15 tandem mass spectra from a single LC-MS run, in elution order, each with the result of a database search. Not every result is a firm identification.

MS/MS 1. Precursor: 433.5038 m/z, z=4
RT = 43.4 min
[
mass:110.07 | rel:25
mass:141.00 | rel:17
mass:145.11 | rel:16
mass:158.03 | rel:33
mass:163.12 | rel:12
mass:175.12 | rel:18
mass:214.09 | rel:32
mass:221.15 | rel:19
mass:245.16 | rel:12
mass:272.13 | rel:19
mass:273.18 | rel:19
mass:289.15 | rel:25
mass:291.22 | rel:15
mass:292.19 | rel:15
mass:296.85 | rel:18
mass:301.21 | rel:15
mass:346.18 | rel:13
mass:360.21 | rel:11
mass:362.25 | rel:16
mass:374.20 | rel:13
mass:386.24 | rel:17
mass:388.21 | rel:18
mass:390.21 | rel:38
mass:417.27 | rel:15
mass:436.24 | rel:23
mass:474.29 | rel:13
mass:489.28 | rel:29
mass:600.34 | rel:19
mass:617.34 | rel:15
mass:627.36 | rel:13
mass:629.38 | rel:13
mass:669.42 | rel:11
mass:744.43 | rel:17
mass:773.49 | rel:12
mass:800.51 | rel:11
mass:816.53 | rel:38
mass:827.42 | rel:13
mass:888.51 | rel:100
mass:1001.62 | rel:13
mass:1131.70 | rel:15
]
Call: [iTRAQ4plex]-AK[iTRAQ4plex]REDIIQVTNR
Chance of being right: 95%
Close rivals: nothing close
Molecular formula: C68[13C]6H131N23[15N]2O22
Error: -10.5 ppm
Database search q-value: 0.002
Protein match: Phosphoenolpyruvate-protein phosphotransferase (ptsP, A0A2W1KF51)
Taxon: Acidithiobacillus ferrooxidans
Annotation:
175.12	y1
390.21	y3
489.28	y4
617.34	y5
773.49	b4
888.51	b5
272.13	y2-NH3
436.24	b5-NH3++

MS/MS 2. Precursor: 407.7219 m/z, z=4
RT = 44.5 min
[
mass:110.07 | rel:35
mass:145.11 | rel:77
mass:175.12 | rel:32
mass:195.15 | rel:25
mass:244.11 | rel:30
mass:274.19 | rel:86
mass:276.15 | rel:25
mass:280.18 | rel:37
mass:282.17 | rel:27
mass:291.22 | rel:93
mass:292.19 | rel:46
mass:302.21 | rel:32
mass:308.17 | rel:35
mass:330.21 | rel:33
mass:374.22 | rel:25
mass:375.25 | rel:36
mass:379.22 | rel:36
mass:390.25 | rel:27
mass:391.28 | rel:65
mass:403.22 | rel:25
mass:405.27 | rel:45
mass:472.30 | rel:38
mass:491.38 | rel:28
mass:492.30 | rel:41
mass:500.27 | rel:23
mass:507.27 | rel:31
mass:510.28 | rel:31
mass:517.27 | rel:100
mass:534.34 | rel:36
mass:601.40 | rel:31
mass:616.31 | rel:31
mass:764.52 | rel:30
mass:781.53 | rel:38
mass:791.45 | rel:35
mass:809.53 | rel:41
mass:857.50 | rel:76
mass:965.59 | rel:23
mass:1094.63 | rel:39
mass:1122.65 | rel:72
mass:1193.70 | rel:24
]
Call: no confident match

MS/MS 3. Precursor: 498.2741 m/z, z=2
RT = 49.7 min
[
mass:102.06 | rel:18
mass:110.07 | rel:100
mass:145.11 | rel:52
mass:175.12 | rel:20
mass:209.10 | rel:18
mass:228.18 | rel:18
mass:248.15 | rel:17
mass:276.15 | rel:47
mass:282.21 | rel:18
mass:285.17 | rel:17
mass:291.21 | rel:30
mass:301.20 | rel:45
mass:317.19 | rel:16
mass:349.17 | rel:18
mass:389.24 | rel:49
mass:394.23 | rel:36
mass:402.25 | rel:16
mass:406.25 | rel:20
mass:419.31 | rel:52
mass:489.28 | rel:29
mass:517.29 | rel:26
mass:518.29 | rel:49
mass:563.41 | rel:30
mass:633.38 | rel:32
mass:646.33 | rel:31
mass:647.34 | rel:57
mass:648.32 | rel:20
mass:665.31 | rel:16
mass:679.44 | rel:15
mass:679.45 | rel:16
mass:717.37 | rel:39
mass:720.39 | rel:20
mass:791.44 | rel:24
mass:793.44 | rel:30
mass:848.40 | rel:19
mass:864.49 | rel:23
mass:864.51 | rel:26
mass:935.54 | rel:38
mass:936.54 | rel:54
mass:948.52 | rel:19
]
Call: not identified

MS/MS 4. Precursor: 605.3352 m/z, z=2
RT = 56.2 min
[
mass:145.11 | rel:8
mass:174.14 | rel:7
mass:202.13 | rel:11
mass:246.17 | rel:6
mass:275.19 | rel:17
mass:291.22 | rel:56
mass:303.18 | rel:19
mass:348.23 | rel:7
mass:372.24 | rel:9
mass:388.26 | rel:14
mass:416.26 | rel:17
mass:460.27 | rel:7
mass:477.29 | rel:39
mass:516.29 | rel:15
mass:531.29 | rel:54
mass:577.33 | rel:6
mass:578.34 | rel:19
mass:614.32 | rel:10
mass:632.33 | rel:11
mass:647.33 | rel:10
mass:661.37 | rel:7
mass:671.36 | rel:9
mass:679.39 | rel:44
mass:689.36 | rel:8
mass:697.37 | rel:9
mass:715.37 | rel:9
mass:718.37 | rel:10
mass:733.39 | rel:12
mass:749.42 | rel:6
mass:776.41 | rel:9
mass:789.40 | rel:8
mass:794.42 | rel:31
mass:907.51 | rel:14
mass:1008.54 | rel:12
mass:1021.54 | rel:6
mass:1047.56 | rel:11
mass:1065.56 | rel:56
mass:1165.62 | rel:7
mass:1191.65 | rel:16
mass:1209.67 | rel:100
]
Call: [iTRAQ4plex]-SELGTVMGK[iTRAQ4plex]
Chance of being right: 45%
Close rivals: nothing close
Annotation:
291.22	y1
348.23	y2
578.34	y4
679.39	y5
531.29	b4
632.33	b5
661.37	y5-H2O
614.32	b5-H2O
1209.67	p

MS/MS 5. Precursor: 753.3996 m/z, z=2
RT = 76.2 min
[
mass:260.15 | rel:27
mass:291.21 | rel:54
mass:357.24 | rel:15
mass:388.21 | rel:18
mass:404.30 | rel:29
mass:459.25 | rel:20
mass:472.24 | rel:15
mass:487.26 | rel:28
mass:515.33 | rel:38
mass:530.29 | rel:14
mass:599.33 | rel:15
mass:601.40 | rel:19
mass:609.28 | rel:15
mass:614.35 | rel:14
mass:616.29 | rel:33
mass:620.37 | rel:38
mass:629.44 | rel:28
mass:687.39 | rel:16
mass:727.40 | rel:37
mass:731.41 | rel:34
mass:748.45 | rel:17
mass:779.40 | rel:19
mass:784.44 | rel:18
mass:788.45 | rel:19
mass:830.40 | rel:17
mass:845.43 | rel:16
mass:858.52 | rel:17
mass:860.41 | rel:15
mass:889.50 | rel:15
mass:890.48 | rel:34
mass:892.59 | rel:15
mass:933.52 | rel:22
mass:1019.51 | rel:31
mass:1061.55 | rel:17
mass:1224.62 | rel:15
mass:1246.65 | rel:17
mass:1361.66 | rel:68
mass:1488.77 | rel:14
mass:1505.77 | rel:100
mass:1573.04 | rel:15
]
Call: [iTRAQ4plex]-DQVEYPDVQLR
Chance of being right: 55%
Close rivals: nothing close
Annotation:
515.33	y4
727.40	y6
890.48	y7
1019.51	y8
1246.65	y10
487.26	b3
1505.77	p

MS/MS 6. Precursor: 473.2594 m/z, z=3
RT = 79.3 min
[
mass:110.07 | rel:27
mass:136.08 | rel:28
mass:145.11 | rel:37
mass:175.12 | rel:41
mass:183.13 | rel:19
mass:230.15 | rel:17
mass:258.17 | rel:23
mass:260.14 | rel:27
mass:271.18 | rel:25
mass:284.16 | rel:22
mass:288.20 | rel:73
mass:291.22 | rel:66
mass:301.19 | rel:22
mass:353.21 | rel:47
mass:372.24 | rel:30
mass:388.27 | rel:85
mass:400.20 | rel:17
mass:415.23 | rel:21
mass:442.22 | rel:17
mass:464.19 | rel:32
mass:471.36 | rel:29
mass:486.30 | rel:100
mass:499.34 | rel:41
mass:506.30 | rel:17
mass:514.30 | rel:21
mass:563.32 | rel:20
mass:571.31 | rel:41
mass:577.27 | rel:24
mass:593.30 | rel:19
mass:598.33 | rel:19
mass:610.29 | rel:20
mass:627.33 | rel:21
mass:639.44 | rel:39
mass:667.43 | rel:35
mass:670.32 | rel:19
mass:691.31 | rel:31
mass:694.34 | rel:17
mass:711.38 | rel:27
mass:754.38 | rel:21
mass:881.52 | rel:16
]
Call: no peptide assigned

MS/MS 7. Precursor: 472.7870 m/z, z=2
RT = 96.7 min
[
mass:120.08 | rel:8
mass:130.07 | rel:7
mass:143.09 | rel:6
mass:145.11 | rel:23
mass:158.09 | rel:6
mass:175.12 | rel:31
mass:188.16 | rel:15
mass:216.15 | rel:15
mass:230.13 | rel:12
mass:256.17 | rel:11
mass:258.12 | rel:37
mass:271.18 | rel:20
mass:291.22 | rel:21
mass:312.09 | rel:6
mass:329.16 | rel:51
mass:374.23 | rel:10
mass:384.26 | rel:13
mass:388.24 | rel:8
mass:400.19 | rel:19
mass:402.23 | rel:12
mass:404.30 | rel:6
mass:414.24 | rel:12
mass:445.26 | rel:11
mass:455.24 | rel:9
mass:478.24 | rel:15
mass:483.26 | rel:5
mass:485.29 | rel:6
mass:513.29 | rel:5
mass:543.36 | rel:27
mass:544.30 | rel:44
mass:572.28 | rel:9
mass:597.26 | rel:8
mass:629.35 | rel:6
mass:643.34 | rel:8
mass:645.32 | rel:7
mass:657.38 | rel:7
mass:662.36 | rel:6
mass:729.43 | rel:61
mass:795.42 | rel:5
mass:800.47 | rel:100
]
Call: [iTRAQ4plex]-AWAALLR
Chance of being right: 75%
Close rivals: nothing close
Annotation:
175.12	y1
543.36	y5
729.43	y6
216.15	b1
402.23	b2
544.30	b4
657.38	b5
158.09	y1-NH3
384.26	y3-NH3
374.23	a2
445.26	a3
256.17	AAL internal

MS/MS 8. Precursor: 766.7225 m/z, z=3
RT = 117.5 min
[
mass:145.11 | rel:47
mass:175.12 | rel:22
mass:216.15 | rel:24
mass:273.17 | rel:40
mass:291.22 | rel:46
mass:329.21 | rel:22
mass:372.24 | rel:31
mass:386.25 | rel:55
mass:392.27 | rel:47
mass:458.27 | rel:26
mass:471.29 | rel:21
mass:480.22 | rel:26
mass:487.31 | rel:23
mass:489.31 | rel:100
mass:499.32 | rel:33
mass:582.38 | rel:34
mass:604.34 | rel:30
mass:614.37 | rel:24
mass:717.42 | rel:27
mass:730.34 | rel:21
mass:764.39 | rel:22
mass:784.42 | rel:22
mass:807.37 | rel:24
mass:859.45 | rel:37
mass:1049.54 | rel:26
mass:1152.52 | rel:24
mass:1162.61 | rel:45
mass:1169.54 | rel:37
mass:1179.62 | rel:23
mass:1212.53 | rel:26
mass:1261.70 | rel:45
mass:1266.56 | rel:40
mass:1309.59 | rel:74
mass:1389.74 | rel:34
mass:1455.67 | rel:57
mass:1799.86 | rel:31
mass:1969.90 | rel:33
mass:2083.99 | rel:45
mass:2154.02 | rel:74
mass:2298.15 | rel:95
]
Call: [iTRAQ4plex]-ALGLTMQLPTEDRFNYER
Chance of being right: 65%
Close rivals: nothing close
Annotation:
175.12	y1
1799.86	y14
1969.90	y16
216.15	b1
386.25	b3
859.45	b14++
1212.53	y9-NH3
1309.59	y10-NH3
582.38	b5-H2O
145.11	whole tag

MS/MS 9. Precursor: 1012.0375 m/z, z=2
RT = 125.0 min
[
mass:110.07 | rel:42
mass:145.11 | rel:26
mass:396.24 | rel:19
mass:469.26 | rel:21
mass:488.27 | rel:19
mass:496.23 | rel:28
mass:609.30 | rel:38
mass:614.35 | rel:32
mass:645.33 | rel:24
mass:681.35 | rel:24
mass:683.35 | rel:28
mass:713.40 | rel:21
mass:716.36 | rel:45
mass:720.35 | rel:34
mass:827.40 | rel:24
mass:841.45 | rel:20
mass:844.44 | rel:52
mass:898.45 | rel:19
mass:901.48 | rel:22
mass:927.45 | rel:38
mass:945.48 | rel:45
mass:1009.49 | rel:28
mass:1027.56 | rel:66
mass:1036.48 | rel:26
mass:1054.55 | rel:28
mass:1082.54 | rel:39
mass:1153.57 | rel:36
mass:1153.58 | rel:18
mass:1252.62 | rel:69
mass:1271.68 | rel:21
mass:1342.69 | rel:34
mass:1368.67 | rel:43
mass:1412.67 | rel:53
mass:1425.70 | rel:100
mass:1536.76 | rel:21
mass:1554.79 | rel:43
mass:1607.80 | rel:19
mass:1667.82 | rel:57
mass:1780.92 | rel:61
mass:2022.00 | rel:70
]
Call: no peptide assigned

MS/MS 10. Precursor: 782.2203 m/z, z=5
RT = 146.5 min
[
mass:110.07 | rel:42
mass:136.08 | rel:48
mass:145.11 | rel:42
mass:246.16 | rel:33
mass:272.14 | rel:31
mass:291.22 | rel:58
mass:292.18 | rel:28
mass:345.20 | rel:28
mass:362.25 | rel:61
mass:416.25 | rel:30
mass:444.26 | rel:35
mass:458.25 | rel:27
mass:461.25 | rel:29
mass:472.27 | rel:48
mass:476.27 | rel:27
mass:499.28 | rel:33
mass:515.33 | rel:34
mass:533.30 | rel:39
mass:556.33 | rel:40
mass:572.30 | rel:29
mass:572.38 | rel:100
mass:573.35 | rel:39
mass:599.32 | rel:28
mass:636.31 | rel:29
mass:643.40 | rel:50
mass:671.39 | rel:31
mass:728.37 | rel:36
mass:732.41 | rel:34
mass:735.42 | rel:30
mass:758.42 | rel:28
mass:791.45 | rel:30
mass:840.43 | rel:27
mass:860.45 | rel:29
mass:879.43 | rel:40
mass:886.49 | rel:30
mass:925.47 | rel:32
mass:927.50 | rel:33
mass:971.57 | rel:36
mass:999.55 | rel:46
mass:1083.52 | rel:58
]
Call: no confident match

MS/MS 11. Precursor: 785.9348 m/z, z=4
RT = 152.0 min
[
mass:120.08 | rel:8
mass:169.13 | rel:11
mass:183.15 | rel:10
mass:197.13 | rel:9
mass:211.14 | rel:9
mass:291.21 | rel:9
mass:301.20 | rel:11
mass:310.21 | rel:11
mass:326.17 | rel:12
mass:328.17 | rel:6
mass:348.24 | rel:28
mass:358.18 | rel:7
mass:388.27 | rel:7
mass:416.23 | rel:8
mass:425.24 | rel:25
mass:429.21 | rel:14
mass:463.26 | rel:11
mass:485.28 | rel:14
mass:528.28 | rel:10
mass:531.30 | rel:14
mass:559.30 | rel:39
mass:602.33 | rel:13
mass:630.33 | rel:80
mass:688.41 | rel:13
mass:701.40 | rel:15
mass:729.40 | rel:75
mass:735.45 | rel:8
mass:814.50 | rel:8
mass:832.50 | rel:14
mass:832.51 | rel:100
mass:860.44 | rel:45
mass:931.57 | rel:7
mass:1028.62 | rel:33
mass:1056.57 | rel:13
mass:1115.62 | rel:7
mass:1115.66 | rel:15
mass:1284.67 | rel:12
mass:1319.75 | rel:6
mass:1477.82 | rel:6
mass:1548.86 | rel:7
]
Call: unassigned

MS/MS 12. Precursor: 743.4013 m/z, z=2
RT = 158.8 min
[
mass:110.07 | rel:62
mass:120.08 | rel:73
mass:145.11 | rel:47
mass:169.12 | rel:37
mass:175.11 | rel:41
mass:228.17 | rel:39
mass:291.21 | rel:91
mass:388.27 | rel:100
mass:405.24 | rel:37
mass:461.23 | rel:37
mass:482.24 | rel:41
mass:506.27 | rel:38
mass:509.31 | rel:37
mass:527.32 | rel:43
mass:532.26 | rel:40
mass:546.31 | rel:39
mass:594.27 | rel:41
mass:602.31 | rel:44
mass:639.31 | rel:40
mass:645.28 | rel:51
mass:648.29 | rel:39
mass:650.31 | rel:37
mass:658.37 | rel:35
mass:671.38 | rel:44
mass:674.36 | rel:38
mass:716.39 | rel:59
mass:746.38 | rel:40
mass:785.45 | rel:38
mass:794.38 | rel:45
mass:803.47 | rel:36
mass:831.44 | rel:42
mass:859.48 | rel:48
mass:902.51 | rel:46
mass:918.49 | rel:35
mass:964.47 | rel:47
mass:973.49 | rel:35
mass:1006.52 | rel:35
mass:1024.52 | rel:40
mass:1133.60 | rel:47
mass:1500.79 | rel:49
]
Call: no peptide assigned

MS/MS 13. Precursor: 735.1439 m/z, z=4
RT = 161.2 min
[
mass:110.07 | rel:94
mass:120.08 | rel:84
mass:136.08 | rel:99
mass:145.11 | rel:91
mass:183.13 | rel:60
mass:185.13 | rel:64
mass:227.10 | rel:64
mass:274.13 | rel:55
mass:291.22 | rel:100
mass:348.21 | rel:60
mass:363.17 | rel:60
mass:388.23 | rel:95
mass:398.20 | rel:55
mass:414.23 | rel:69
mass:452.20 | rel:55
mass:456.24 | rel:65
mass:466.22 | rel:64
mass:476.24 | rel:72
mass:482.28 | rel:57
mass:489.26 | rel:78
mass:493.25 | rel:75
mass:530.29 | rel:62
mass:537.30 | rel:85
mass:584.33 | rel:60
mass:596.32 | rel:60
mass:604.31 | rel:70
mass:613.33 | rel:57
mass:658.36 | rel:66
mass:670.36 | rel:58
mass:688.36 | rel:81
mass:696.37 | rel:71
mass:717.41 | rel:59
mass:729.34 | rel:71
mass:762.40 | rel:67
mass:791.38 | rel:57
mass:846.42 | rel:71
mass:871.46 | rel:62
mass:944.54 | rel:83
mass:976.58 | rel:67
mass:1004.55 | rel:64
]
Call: unassigned

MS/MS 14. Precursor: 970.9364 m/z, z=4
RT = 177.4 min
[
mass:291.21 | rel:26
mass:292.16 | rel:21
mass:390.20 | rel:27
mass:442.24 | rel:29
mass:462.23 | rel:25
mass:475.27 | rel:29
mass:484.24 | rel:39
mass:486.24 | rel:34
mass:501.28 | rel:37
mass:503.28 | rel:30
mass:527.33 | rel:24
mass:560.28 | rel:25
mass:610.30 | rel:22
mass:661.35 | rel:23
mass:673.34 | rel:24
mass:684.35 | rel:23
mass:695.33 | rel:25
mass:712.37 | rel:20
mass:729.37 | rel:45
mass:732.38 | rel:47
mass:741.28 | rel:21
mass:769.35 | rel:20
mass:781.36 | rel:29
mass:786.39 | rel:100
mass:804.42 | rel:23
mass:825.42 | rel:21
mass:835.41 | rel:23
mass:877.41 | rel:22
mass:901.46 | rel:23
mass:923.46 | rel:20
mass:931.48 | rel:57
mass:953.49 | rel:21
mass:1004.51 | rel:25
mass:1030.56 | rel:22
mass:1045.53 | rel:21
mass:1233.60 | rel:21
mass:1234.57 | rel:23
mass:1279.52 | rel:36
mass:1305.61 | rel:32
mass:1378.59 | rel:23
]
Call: not identified

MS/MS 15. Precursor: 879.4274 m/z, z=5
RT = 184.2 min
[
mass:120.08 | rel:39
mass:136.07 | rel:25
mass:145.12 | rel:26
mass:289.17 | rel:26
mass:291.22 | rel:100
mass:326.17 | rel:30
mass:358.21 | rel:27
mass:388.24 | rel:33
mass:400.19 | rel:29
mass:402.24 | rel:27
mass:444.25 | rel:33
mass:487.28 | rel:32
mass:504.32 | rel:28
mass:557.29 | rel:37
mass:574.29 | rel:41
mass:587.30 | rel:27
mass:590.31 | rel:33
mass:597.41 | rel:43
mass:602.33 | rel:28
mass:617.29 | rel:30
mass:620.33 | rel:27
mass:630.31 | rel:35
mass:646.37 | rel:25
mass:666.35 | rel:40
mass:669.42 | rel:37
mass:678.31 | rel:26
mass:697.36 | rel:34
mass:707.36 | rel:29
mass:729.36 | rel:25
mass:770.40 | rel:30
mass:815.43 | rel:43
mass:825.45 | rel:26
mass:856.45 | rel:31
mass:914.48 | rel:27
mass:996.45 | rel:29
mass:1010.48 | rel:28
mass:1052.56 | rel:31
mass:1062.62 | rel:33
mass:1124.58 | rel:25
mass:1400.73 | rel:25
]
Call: no peptide assigned

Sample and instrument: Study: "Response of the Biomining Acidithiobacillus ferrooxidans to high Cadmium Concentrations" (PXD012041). Material from Acidithiobacillus ferrooxidans ATCC 53993 was analysed. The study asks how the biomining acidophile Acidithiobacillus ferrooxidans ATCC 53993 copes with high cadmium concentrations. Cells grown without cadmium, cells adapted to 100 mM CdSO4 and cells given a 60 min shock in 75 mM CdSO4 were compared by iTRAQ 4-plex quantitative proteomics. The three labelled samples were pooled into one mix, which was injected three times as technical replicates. Sample conditions: strain: ATCC 53993; material: cells; itraq mix: control (114), adapted to 100 mM CdSO4 (115), 60 min shock in 75 mM CdSO4 (116). Enzyme used for proteolysis: trypsin. The instrument was TripleTOF 5600.